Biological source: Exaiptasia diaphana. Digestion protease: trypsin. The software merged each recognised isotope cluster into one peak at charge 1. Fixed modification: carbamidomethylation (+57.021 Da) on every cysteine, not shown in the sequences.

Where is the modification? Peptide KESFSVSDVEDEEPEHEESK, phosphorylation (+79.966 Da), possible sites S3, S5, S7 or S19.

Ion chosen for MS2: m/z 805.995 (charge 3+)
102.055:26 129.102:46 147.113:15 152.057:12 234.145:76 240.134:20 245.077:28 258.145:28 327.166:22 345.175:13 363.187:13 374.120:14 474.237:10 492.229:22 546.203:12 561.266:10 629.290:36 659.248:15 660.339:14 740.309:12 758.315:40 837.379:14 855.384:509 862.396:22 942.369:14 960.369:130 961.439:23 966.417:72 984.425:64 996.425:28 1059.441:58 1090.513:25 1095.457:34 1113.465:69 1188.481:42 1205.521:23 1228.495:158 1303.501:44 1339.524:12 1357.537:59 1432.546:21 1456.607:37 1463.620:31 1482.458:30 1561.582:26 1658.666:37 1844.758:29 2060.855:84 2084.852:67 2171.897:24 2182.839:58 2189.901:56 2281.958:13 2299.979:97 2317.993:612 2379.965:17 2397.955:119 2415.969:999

S3 accounts for y17 2+ at 996.425 and y16 at 1844.758, which S5 cannot do. S3, not S7, is consistent with b6 at 758.315, y17 2+ at 996.425 and y16 at 1844.758. Looking at y7 at 855.384, b8 at 960.369 and y10 at 1228.495, the match is with S3, not with S19. So it is S3: KES[Phospho]FSVSDVEDEEPEHEESK.

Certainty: 95%
Assigned peaks: 102.06 E immonium, 129.10 y1-H2O, 147.11 y1, 234.15 y2, 240.13 b2-H2O, 245.08 int ED, 258.15 b2, 327.17 b3-H3PO4, 345.18 y3-H2O, 363.19 y3, 374.12 int EDE, 474.24 b4-H3PO4, 492.23 y4, 561.27 b5-H3PO4, 629.29 y5, 659.25 b5, 660.34 b6-H3PO4, 740.31 b6-H2O, 758.32 b6, 837.38 y7-H2O, 855.38 y7, 862.40 b8-H3PO4, 942.37 b8-H2O, 960.37 b8, 966.42 y8-H2O, 984.43 y8, 996.43 y17 2+, 1059.44 b9, 1090.51 b10-H3PO4, 1095.46 y9-H2O, 1113.47 y9, 1188.48 b10, 1205.52 b11-H3PO4, 1228.50 y10, 1303.50 b11, 1339.52 y11-H2O, 1357.54 y11, 1432.55 b12, 1456.61 y12, 1463.62 b13-H3PO4, 1561.58 b13, 1844.76 y16, 2060.86 y18-H3PO4, 2084.85 b18-H3PO4, 2171.90 b19-H3PO4, 2182.84 b18, 2189.90 y19-H3PO4, 2415.97 parent